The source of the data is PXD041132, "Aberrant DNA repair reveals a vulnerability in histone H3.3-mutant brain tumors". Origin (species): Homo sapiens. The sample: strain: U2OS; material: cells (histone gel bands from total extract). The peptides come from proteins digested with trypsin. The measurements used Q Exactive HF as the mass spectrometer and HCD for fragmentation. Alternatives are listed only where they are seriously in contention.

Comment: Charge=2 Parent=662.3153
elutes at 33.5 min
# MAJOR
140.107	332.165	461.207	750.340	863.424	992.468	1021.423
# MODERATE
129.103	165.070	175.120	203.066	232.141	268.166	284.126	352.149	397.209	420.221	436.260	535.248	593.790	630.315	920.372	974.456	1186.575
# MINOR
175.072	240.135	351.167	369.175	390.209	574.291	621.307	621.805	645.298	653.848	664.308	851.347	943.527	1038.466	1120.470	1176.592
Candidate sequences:
1) M(+15.99)K(+56.03)ELSQDSTGR (probable, 90%)
Mods: oxidation on M1 and propionylation on K2 | Calculated mass: 1322.6136 Da | Share of listed intensity explained: 63% | Bond coverage: 8 of 10 | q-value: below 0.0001 | Neutral mass: 1322.616 Da
Peaks accounted for:
int. DS-CO	175.07
y1	175.12
int. DS	203.07
y2	232.14
b2-CH4SO	268.17
b2	332.17
b3-CH4SO	397.21
y4	420.22
b3	461.21
y5	535.25
b4	574.29
p-CH4SO++	630.32
y6-H2O	645.30
y7	750.34
y8	863.42
y9-H2O	974.46
y9	992.47
y10	1176.59